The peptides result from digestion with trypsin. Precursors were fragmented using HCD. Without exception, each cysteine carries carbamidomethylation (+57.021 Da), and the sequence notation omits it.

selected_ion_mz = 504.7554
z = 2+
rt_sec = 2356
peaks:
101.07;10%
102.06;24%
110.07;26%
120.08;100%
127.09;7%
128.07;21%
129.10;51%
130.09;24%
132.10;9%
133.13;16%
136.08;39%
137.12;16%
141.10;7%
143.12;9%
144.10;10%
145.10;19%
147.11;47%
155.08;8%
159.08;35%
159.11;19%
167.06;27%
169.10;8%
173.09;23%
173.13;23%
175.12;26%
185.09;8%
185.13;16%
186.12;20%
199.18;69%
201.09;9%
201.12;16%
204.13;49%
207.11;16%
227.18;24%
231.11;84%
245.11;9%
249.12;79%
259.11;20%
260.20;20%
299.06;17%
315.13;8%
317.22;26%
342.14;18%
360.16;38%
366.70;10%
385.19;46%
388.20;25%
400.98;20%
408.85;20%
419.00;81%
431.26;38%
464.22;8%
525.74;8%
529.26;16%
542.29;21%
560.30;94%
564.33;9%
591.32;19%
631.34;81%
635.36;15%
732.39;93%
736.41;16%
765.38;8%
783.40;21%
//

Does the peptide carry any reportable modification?
Yes: deamidation on Q5.

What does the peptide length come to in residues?
A total of 9 residues.

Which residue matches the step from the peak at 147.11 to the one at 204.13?
A gap of 57.02 fits glycine (G), residue mass 57.02.

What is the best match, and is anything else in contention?
- EFTAQ(deam)NLGK [probable]

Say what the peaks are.
120.08 [imm F]; 560.30 [y5]; 732.39 [y7]; 631.34 [y6]; 249.12 [a2]; 129.10 [y1-H2O]; 204.13 [y2]; 147.11 [y1]; 360.16 [b3-H2O]; 431.26 [y4]; 317.22 [y3]; 130.09 [y1-NH3]; 102.06 [a1]; 173.09 [int(TA)]; 186.12 [y2-H2O]; 259.11 [b2-H2O]; 145.10 [int(TA-CO)]; 366.70 [y7²⁺]; 201.09 [int(AQ(deam))]; 315.13 [int(AQ(deam)N)]; 155.08 [int(TA-H2O)]

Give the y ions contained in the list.
y1, y2, y3, y4, y5, y6 and y7.

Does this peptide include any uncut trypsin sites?
Zero.

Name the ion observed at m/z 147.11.
Ion y1 is the peak at m/z 147.11: the last residue (K), charge 1+.

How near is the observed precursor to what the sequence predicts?
Theoretical m/z 504.7535; mass error +3.8 ppm.